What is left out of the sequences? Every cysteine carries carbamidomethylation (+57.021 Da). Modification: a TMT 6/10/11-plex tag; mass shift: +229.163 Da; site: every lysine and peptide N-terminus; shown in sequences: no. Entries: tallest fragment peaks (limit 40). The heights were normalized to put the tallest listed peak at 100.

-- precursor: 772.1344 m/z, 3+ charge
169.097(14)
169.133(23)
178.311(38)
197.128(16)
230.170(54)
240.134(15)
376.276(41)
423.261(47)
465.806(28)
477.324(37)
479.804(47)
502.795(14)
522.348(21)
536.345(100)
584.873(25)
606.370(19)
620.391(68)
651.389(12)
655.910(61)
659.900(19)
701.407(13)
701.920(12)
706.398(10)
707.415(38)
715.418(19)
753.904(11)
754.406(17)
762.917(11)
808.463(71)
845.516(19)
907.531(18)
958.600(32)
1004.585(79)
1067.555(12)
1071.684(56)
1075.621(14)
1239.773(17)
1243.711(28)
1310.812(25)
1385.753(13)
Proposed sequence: KEEILPAAPVTTETK
Certainty: 99%
Modifications: only the fixed ones
Molecular formula: C96[13C]12H183N20[15N]3O31
Precursor error: +2.1 ppm
Matched intensity: 81%
Backbone bonds with an ion: 12 of 14
Observed mass: 2313.381 Da
Stretches of unproven order: K1-E3
Fragment matches: b5²⁺ at 536.35; y7 at 1004.59; y5 at 808.46; b7²⁺ at 620.39; b8²⁺ at 655.91; b5 at 1071.68; intact tag at 230.17; b4²⁺ at 479.80; b3²⁺ at 423.26; y1 at 376.28; y4 at 707.42; y2 at 477.32; b4 at 958.60; y10 at 1243.71; b8 at 1310.81; b6²⁺ at 584.87; int(PV-CO) at 169.13; b3 at 845.52; y3 at 606.37; y6 at 907.53; b7 at 1239.77; int(PV) at 197.13; int(PAA) at 240.13; int(PA) at 169.10; y7²⁺ at 502.80; y8 at 1075.62

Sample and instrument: The sample analysed here came from Arabidopsis thaliana. The sample: strain: Col-4; material: seedlings; genotype: wild type; medium: half-strength Murashige and Skoog, 1% sucrose, agar; fraction: 5. Protein digestion was performed with trypsin. Instrument and fragmentation method: Orbitrap Fusion Lumos, HCD.